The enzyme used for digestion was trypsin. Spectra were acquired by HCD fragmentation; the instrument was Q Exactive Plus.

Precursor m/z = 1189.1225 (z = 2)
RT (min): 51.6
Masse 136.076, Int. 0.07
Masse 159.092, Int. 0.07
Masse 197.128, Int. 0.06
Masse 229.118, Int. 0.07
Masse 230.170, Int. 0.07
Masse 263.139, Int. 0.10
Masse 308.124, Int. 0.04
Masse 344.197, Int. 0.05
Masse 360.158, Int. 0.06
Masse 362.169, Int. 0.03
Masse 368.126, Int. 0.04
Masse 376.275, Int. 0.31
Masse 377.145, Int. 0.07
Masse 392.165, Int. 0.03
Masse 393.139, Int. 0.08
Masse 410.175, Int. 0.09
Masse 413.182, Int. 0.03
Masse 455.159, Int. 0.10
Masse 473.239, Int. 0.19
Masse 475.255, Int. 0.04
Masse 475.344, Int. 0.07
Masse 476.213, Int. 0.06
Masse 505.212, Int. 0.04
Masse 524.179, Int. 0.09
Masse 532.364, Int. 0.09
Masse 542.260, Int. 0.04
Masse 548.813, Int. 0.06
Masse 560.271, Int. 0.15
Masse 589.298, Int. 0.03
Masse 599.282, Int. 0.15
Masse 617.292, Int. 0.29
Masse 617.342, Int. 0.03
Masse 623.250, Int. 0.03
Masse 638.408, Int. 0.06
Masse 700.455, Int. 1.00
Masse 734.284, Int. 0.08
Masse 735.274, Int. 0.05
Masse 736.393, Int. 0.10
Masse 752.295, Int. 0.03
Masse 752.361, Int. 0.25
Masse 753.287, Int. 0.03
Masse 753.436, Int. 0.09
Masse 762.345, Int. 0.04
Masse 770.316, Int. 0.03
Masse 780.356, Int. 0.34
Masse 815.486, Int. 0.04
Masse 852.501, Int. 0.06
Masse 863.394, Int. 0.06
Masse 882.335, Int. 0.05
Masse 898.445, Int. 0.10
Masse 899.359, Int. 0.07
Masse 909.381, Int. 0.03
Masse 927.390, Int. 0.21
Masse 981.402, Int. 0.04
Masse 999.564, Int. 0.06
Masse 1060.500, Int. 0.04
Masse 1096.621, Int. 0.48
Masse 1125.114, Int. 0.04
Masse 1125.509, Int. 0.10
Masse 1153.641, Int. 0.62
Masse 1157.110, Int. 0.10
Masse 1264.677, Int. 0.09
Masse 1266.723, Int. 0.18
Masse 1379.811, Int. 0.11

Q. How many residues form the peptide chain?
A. A total of 20 residues.

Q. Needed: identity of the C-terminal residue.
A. Residue: lysine (K).

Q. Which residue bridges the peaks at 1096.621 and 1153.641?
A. Difference 57.020, in line with glycine (G) (residue mass 57.021).

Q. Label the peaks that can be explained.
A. 136.076 -> imm Y, 229.118 -> b2, 230.170 -> cleaved tag, 360.158 -> b3, 362.169 -> internal-DFV, 376.275 -> y1, 377.145 -> internal-NDF, 393.139 -> internal-YND, 475.255 -> internal-DFVI, 475.344 -> y2, 476.213 -> internal-NDFV, 505.212 -> b4-H2O, 524.179 -> internal-MYND, 532.364 -> y3, 700.455 -> y5, 734.284 -> b6-H2O, 752.295 -> b6, 815.486 -> y6, 882.335 -> b7-NH3, 899.359 -> b7, 981.402 -> b8-NH3, 999.564 -> y8, 1096.621 -> y9, 1153.641 -> y10, 1266.723 -> y11, 1379.811 -> y12

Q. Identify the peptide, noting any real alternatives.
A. EVMYNDFVIIGPPSDPAGVK(+229.16) 99%

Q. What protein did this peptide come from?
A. Tungsten ABC transporter substrate-binding protein (DQK91_04890, A0A6P1ZKL6), residues 101 to 120.

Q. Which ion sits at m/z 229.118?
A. Ion: b2. m/z: 229.118. Corresponds to the first 2 residues (EV), charge 1+.

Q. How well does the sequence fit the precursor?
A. The calculated m/z is 1189.1192, so the error is +2.8 ppm.

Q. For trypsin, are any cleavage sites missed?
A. Zero.